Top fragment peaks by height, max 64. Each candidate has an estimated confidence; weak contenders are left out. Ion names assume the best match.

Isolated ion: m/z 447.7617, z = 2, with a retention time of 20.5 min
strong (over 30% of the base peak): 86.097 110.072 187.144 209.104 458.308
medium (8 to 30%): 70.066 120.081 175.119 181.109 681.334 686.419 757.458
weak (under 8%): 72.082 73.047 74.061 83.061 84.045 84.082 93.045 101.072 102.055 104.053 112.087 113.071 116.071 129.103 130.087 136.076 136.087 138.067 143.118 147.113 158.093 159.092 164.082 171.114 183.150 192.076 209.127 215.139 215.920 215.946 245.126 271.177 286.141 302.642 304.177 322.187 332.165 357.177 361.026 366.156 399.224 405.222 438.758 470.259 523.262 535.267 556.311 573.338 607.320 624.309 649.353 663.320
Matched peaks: 175.119 y1, 458.308 y4, 573.338 y5, 686.419 y6, 757.458 y7, 209.104 b2, 322.187 b3, 607.320 b6, 158.093 y1-17, 271.177 y2-17, 556.311 y5-17, 304.177 b3-18, 181.109 a2, 438.758 parent-18(2+), 143.118 internal GL-28, 171.114 internal GL, 286.141 internal IDG, 357.177 internal AIDG, 399.224 internal IDGL, 86.097 L/I immonium, 110.072 H immonium, 112.087 R-17 immonium
Proposed sequence: HAIDGLIR
ID confidence: 99%
Mods: none; Calculated monoisotopic mass: 893.5083 Da; Matched intensity: 61%; Bond coverage: 6 of 7; Protein: Mitochondrial substrate solute carrier (A0A068Y893); Location: 141-148; Stretches of unproven order: G5-L6

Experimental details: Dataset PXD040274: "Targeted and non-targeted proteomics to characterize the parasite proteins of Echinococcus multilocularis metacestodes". This sample is of Echinococcus multilocularis origin. Sample details: material: metacestode vesicle tissue; method: nanoLC C18, Q Exactive, data-dependent label-free. Enzymatic digestion was performed using trypsin. Note that fragmentation was by HCD.